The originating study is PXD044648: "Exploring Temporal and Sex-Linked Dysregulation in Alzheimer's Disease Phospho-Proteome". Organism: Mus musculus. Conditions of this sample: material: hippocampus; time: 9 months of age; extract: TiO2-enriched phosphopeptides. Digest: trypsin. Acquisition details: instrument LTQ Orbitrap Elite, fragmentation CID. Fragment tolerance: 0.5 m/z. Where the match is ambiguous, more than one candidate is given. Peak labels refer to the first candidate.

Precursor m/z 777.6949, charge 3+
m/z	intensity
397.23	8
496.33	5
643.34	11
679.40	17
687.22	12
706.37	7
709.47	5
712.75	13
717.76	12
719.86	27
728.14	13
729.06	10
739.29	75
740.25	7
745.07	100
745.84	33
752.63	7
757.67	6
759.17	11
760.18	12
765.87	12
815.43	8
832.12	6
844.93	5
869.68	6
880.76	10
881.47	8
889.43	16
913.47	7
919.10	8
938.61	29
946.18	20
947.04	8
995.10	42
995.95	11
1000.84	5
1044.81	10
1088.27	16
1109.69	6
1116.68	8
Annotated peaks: {"prec-H3PO4+++": 745.07, "b14-H3PO4++": 739.29, "y16++": 995.10, "y15++": 938.61, "y16-H3PO4++": 946.18, "y18++": 1088.27, "y15-H3PO4++": 889.43, "y5": 643.34, "y12++": 759.17, "y17++": 1044.81, "y14++": 880.76, "b17-H3PO4++": 919.10, "y19++": 1116.68, "y3": 397.23, "b9": 913.47, "b16-H3PO4++": 869.68, "y14-H3PO4++": 832.12, "b18-H3PO4++": 1000.84, "y4": 496.33, "b15++": 844.93}
Possible identities:
#1 VGSVLDSRVS[Phospho]VDS[Phospho]NLFVYSK: 75%
#2 VGSVLDS[Phospho]RVSVDS[Phospho]NLFVYSK: 20%
#3 VGSVLDS[Phospho]RVS[Phospho]VDSNLFVYSK: 5%
Protein's organism: Mus musculus; Neutral mass: 2330.063 Da